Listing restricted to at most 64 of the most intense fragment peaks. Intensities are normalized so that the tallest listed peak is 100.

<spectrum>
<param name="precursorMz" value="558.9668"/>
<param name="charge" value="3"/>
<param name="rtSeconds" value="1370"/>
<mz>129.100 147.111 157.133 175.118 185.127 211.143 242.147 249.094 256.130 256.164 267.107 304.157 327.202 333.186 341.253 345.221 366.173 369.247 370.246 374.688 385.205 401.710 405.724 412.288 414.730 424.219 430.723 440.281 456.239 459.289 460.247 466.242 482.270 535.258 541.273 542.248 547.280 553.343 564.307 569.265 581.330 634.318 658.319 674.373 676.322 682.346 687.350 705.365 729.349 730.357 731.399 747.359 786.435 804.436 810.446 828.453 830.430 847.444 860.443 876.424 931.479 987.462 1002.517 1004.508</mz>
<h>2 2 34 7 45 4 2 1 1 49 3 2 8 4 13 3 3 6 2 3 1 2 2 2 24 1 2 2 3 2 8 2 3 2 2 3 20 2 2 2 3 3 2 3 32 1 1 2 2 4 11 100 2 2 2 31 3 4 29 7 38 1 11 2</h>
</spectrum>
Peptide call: EHPK[+43.0058]VNVPGSQAQLK
Reliability: 85%
PTMs: carbamylation on K4; Chemical formula: C72H119N23O23; Calculated mass: 1673.8849 Da; Intensity explained: 18%; Protein's organism: Homo sapiens
Interpreted peaks: 129.100 y1-H2O+; 147.111 y1+; 249.094 b2-H2O+; 267.107 b2+; 366.173 b6-NH3++; 374.688 b6++; 405.724 y8-H2O++; 414.730 y8++; 424.219 b7++; 459.289 y4+; 535.258 b4+; 634.318 b5+; 674.373 y6+; 730.357 b6-H2O+; 731.399 y7+; 810.446 y8-H2O+; 828.453 y8+; 847.444 b7+

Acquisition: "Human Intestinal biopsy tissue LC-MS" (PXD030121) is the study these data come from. The sample originates from Homo sapiens. Experimental condition: material: colon biopsy tissue; clinical group: severe ulcerative colitis; treatment: none (no infliximab history). Protein digestion was performed with trypsin. Instrument: Orbitrap Exploris 480 (fragmentation by HCD).